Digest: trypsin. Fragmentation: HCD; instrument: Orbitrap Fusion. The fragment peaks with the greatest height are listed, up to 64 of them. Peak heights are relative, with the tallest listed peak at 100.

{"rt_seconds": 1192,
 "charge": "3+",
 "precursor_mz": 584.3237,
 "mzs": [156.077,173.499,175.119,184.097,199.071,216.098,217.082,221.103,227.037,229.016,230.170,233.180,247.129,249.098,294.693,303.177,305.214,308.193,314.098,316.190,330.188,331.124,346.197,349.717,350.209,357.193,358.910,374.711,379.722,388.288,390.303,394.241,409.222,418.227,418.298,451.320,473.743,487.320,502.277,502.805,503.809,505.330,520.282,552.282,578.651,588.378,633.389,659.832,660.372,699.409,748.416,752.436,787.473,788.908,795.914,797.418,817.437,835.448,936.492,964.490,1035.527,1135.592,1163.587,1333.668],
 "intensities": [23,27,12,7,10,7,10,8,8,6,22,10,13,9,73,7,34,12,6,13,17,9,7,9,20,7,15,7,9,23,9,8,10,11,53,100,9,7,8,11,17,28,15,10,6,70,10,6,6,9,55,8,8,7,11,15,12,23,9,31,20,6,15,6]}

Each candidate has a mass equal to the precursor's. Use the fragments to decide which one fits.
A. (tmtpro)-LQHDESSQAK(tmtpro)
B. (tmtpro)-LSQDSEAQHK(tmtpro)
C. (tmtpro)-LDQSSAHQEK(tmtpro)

Which one? B, (tmtpro)-LSQDSEAQHK(tmtpro). Matches (b and y ions) = 3 for A, 15 for B and 6 for C.

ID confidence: 99%
Fragment ions: 199.071 = int(SE-18), 216.098 = int(SQ), 217.082 = int(SE), 294.693 = y2^2, 305.214 = intact tag, 331.124 = int(SQD), 350.209 = y3-17^2, 390.303 = a1, 394.241 = y4^2, 418.298 = b1, 451.320 = y1, 487.320 = b2-18, 502.277 = y6^2, 505.330 = b2, 578.651 = parent-17^3, 588.378 = y2, 633.389 = b3, 699.409 = y3-17, 748.416 = b4, 787.473 = y4, 817.437 = b5-18, 835.448 = b5, 936.492 = a6, 964.490 = b6, 1035.527 = b7, 1135.592 = a8, 1163.587 = b8, 1333.668 = y9